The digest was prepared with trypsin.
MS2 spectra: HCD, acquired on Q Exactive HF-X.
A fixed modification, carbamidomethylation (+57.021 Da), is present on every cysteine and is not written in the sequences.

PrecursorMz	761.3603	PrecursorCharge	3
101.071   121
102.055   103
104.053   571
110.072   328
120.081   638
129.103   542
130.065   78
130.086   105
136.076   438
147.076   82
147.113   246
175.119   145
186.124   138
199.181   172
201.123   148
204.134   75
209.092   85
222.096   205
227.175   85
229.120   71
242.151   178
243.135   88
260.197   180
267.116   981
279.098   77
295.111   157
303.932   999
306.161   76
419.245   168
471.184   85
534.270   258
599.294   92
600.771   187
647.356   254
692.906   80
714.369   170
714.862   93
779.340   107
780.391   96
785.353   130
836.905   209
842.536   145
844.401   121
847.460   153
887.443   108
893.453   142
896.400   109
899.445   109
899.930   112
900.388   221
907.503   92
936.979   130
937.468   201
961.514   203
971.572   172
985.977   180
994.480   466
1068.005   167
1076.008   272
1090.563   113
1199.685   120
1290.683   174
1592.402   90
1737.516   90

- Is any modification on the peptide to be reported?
  No, nothing to report.

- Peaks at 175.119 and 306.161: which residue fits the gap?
  A difference of 131.042 is observed; it matches methionine (M), residue mass 131.040.

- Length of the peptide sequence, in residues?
  Peptide length = 19 residues.

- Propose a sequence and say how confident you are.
  1) MYDSLNMHSLENSLIDIMR, very strong

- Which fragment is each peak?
  267.12 → a2
104.05 → immonium M
994.48 → y17²⁺
136.08 → immonium Y
110.07 → immonium H
1076.01 → y18²⁺
534.27 → y4
647.36 → y5
836.91 → y14²⁺
961.51 → y8
985.98 → y17-NH3²⁺
1290.68 → y11
199.18 → int LI-CO
714.37 → y12²⁺
419.25 → y3
295.11 → b2
847.46 → y7
201.12 → int SL
175.12 → y1
893.45 → y15²⁺
936.98 → y16²⁺
1090.56 → y9
102.06 → immonium E
243.14 → int LE
227.18 → int LI
279.10 → int YD
306.16 → y2
229.12 → int ID

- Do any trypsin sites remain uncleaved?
  No, none.